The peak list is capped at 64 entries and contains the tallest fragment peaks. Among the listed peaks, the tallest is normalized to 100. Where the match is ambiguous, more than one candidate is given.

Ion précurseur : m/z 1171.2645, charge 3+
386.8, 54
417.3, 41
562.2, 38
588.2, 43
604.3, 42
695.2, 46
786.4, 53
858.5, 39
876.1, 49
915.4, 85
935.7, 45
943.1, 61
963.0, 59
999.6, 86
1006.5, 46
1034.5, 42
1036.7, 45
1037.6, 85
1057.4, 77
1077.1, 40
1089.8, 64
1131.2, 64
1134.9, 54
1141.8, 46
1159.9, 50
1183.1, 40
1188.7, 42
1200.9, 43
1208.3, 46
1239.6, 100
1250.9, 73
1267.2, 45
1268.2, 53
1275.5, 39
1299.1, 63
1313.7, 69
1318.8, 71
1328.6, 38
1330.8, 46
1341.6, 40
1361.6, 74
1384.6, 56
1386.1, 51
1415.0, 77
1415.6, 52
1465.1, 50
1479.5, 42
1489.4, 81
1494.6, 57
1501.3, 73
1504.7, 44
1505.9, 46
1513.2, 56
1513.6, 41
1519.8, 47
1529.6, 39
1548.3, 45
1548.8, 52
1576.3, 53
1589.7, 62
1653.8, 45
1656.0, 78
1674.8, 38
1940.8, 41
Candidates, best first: {"WVQSLHVLAPGNTAPNALATSSYAFGGDVVAVNGK": "90%"}
Modified residues: none; Monoisotopic mass: 3510.7896 Da; Backbone bonds with an ion: 8 of 34; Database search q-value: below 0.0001; Species: Prymnesium parvum; Precursor neutral mass: 3510.772 Da; Order not shown by the fragments: W1-L8, P10-G11, N12-L18, A19-F25, G27-V30, V32-K35
Annotation: y4 at 417.3; b15²⁺ or y16²⁺ at 786.4; y9 at 858.5; y10 at 915.4; b18²⁺ at 935.7; b9 at 1034.5; b11 at 1188.7; y26²⁺ at 1239.6; y27²⁺ at 1275.5; b25²⁺ at 1299.1; b30²⁺ at 1513.2; b31²⁺ at 1548.3

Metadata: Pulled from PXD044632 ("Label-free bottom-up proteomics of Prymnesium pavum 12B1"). The biological source of the sample is Prymnesium parvum. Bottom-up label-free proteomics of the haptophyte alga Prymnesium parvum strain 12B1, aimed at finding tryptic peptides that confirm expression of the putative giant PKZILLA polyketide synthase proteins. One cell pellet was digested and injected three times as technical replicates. The sample: strain: 12B1; material: lyophilized cell pellet; extract: tryptic peptides (urea/SDS lysate). The peptides come from proteins digested with trypsin. Note that the data were acquired on Orbitrap Fusion with CID fragmentation. MS2 resolution: low (0.5 m/z tolerance).